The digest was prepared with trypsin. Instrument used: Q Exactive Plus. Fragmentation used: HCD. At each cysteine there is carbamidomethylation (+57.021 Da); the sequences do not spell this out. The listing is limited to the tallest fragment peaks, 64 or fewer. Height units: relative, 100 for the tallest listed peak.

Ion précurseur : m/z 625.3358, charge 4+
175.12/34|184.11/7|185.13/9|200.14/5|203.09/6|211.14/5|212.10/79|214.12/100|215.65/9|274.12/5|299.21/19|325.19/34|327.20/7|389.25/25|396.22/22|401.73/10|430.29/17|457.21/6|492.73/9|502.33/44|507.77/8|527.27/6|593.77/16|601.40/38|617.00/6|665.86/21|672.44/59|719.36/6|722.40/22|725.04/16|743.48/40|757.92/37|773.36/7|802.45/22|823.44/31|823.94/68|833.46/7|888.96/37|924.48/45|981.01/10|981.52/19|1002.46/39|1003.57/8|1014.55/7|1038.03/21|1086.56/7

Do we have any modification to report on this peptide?
No.

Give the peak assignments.
175.12 -> y(1) +R, 430.29 -> y(3) +VR, 215.65 -> y(3)^2, 802.45 -> y(7), 401.73 -> y(7)^2, 507.77 -> y(9)^2 +PD, 665.86 -> y(12)^2 +STK, 722.40 -> y(13)^2 +L, 757.92 -> y(14)^2 +A, 823.44 -> y(15)^2 +M, 888.96 -> y(16)^2 +M, 924.48 -> y(17)^2 +A, 981.01 -> y(18)^2 +I, 1038.03 -> y(19)^2 +N, 1086.56 -> y(20)^2 +P, 214.12 -> b(3) +AAA, 327.20 -> b(4) +L, 299.21 -> a(4), 184.11 -> PN-CO internal, 185.13 -> AL internal, 203.09 -> AM internal, 211.14 -> LP internal, 212.10 -> PN internal, 325.19 -> LPN internal, 396.22 -> ALPN internal, 527.27 -> PNIAM internal, 981.52 -> y(18)^2+i

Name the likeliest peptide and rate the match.
AAALPNIAMMALSTKPDGTVDVRR
Conf.: 99%
Could also be: n/a